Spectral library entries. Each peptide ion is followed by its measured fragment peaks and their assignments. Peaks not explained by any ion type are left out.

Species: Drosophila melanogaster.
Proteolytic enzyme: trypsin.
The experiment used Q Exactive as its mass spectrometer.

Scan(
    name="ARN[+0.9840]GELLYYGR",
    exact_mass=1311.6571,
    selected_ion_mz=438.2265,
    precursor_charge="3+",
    mzs=[102.055,136.076,158.093,175.118,211.117,232.140,279.637,343.171,378.177,395.203,501.239,529.236,558.267,614.324,642.320,671.350,727.408,755.397],
    intensities=[31,719,33,205,35,134,44,134,48,574,42,507,999,250,654,225,160,216],
    annotation=["immonium E","immonium Y","y1-NH3","y1","b2-NH3","y2","y4 2+","b3","y3-NH3","y3","a5","b5","y4","a6","b6","y5","a7","b7"]
)
Probability correct: 0.98

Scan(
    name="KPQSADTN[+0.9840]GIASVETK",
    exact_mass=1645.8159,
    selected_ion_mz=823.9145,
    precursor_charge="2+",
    mzs=[129.102,147.113,226.154,248.161,354.214,359.190,377.203,476.272,563.303,627.310,759.871,804.444,814.911,843.388,900.403,919.477,1013.498,1020.517,1084.539,1135.547,1153.561,1171.561,1206.588,1270.609,1293.624,1399.674,1421.656,1518.739],
    intensities=[446,204,541,663,154,186,423,105,343,298,525,696,999,521,174,155,114,407,137,387,160,153,113,116,440,477,137,128],
    annotation=["y1-H2O","y1","b2","y2","b3","y3-H2O","y3","y4","y5","b6","y15 2+","y8","precursor-H2O 2+","b8","b9","y9","b10","y10","b11","y11","b12-H2O","b12","y12","b13","y13","b14","y14","y15"]
)
Probability correct: 0.99

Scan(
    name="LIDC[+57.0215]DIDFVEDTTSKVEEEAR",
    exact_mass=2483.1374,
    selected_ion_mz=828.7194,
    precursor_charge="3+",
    mzs=[199.180,227.174,246.155,342.201,391.090,504.174,633.284,732.352,746.862,820.393,820.893,860.443,877.906,878.406,934.446,934.948,947.474,991.961,992.460,1048.525,1129.486,1149.575,1264.597,1393.643,1492.712,1639.775,1754.802,1755.802],
    intensities=[999,216,174,141,379,147,170,187,132,147,194,96,213,317,126,181,140,111,193,135,238,203,221,371,201,94,123,171],
    annotation=["a2","b2","y2","b3","internal DC[+57.0215]D","internal IDC[+57.0215]D","y5","y6","y13 2+","y14 2+","y14 2+ isotope","y7","y15 2+","y15 2+ isotope","y16 2+","y16 2+ isotope","y8","y17 2+","y17 2+ isotope","y9","y19 2+","y10","y11","y12","y13","y14","y15","y15 isotope"]
)
Probability correct: 0.99

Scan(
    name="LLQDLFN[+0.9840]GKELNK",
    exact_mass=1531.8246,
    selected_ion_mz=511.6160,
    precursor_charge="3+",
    mzs=[120.081,129.102,130.086,147.113,199.180,201.123,215.139,225.123,227.175,229.119,242.149,243.134,244.093,261.156,263.101,344.705,357.177,374.246,467.243,475.749,503.283,532.293,589.808,644.828,645.329,688.394,785.405,803.418,933.483,950.499,1178.602],
    intensities=[823,601,78,310,999,321,77,174,178,163,200,52,263,168,49,72,236,69,63,59,63,55,61,227,448,269,64,305,74,299,67],
    annotation=["immonium F","y1-H2O","y1-NH3","y1","a2","internal DL-CO","internal EL-CO","internal EL-H2O","b2","internal DL","internal LQ","internal EL","internal QD","y2","internal FN[+0.9840]","y6 2+","internal LQD","y3","y8-NH3 2+","y8 2+","y4","y9 2+","y10 2+","y11-H2O 2+","y11-NH3 2+","y6","y7-H2O","y7","y8-NH3","y8","y10"]
)
Probability correct: 0.95